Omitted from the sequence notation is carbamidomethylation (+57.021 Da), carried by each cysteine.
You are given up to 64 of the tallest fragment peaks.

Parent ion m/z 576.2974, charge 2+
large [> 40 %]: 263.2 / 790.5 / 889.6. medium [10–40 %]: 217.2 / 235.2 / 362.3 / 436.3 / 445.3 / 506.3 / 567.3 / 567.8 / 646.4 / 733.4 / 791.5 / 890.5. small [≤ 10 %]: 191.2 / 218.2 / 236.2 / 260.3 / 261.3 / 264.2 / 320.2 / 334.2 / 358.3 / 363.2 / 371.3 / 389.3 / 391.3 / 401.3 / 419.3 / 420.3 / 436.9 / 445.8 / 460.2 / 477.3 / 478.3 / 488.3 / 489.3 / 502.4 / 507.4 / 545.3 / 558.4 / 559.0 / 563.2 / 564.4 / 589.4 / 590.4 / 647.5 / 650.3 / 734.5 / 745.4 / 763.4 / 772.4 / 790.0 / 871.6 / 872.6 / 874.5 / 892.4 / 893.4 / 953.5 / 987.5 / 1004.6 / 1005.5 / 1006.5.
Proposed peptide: FDVGSGSIELK
Match confidence: near certain
Monoisotopic mass: 1150.5870 Da | Species: Prymnesium parvum | Precursor neutral mass: 1150.580 Da | Order not fixed by the main ion series: none
Explained peaks:
235.2: a2+
260.3: y2+
263.2: b2+
334.2: a3+
362.3: b3+
363.2: b3+ isotope
371.3: y3-H2O+
389.3: y3+
391.3: a4+
401.3: b4-H2O+
419.3: b4+
420.3: b4+ isotope
436.3: y9-H2O++
445.3: y9++
488.3: b5-H2O+
489.3: b5-H2O+ isotope
502.4: y4+
506.3: b5+
507.4: b5+ isotope
545.3: b6-H2O+
563.2: b6+
567.3: parent-H2O++
589.4: y5+
590.4: y5+ isotope
646.4: y6+
647.5: y6+ isotope
733.4: y7+
734.5: y7+ isotope
745.4: b8-H2O+
763.4: b8+
772.4: y8-H2O+
790.5: y8+
791.5: y8+ isotope
871.6: y9-H2O+
874.5: b9-H2O+
889.6: y9+
890.5: y9+ isotope
892.4: b9+
893.4: b9+ isotope
1004.6: y10+
1005.5: b10+
1006.5: b10+ isotope

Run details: The sample was prepared from Prymnesium parvum. Sample details: strain: 12B1; material: lyophilized cell pellet; extract: tryptic peptides (urea/SDS lysate). The peptides result from digestion with trypsin. The spectra come from Orbitrap Fusion, and fragmentation was by CID. Low-resolution MS/MS; allow 0.5 m/z on fragment masses.